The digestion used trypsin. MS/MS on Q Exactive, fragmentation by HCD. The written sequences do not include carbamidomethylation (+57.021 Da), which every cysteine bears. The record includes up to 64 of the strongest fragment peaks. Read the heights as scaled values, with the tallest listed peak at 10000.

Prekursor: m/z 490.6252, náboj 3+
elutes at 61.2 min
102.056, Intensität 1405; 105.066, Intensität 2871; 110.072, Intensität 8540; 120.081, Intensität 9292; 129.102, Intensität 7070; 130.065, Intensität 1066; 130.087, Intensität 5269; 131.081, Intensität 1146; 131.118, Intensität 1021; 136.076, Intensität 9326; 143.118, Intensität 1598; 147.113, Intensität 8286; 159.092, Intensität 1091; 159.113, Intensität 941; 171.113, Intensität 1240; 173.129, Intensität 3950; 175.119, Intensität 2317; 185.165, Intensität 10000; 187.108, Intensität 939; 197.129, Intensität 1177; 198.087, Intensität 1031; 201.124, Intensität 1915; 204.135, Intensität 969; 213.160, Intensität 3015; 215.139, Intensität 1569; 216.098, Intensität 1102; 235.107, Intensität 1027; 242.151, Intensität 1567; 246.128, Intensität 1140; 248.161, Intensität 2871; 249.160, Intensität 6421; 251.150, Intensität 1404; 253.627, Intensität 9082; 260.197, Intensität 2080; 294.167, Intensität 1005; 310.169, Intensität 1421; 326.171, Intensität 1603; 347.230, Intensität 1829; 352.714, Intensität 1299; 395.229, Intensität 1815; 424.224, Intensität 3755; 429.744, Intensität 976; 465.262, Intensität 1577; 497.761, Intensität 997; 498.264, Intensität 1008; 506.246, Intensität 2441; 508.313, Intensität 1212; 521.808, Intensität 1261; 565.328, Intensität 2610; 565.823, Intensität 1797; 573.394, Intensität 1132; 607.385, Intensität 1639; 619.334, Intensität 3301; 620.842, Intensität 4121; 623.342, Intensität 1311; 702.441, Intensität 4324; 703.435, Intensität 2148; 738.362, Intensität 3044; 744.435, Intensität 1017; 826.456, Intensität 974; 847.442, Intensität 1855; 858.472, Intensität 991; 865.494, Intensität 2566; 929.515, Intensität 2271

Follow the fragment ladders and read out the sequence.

The precursor is at m/z 490.6252, its charge is 3+, and its neutral mass is 1468.854 Da.

With water plus a proton (19.018) as the starting point, the y ladder from the C-terminus reads:
y1 147.113: +128.095 = K
y2 248.161: +101.048 = T
y3 395.229: +147.068 = F
y4 508.313: +113.084 = L/I
y5 607.385: +99.072 = V
y6 744.435: +137.050 = H
y7 858.472: +114.037 = N
y8 929.515: +71.043 = A
Remainder from the last y ion to MH+: 540.35 = an unread stretch

Sequence with mass gaps: [540.35]ANHVLFTK. Read L as L or I.

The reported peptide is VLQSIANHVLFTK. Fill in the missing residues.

VLQSI accounts for the 540.35 gap (calc. 540.327).
The whole peptide comes to 1468.840 Da, against 1468.854 measured.

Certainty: 99%
Interpreted peaks: y1 = 147.113, y2 = 248.161, y3 = 395.229, y4 = 508.313, y5 = 607.385, y6 = 744.435, y7 = 858.472, y7^2 = 429.744, y8 = 929.515, y8^2 = 465.262, y9^2 = 521.808, y10^2 = 565.328, b2 = 213.160, y1-H2O = 129.102, y1-NH3 = 130.087, y11-NH3^2 = 620.842, a2 = 185.165, immonium H = 110.072, immonium F = 120.081
Probably co-isolated: HRPDLLDFESLK (3+), giving y2 = 260.197, b2 = 294.167, y3 = 347.230, b4 = 506.246, b5 = 619.334, y5 = 623.342, b7 = 847.442